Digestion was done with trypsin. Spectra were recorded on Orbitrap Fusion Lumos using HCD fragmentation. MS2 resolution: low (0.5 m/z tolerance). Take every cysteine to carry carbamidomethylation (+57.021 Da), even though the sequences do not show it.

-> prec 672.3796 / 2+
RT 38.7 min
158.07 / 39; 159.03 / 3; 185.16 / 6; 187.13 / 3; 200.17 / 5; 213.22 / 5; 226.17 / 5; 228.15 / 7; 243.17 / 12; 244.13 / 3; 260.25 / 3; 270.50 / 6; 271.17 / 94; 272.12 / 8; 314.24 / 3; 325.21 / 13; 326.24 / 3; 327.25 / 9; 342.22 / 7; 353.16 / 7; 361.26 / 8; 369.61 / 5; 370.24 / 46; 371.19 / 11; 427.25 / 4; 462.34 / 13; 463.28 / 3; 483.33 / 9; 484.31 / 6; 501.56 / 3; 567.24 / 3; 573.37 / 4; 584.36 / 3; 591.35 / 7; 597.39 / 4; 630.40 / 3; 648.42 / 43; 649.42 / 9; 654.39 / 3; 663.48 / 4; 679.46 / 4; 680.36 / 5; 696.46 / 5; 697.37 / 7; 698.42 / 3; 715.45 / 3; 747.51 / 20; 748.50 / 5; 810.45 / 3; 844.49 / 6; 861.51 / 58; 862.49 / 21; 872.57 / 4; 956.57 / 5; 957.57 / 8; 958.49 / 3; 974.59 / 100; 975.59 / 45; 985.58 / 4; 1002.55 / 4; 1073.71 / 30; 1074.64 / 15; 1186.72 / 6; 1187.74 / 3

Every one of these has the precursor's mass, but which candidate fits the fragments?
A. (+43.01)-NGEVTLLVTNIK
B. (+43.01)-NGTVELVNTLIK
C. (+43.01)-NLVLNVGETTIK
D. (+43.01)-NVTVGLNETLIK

Best fit: C

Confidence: 90%
Peak assignments: 974.59 y9, 271.17 b2, 861.51 y8, 370.24 b3, 975.59 y9 M+1, 648.42 y6, 158.07 b1, 1073.71 y10, 862.49 y8 M+1, 747.51 y7, 1074.64 y10 M+1, 462.34 y4, 243.17 a2 or y2-NH3, 371.19 b3 M+1, 483.33 b4, 649.42 y6 M+1, 957.57 y9-NH3, 361.26 y3, 353.16 b3-NH3, 342.22 a3, 591.35 y5, 1186.72 y11, 844.49 y8-NH3, 696.46 b6, 748.50 y7 M+1, 956.57 y9-H2O, 679.46 b6-NH3, 663.48 prec-H2O++, 573.37 y5-H2O, 597.39 b5, 260.25 y2, 1187.74 y11 M+1, 958.49 y9-NH3 M+1, 630.40 y6-H2O, 463.28 y4 M+1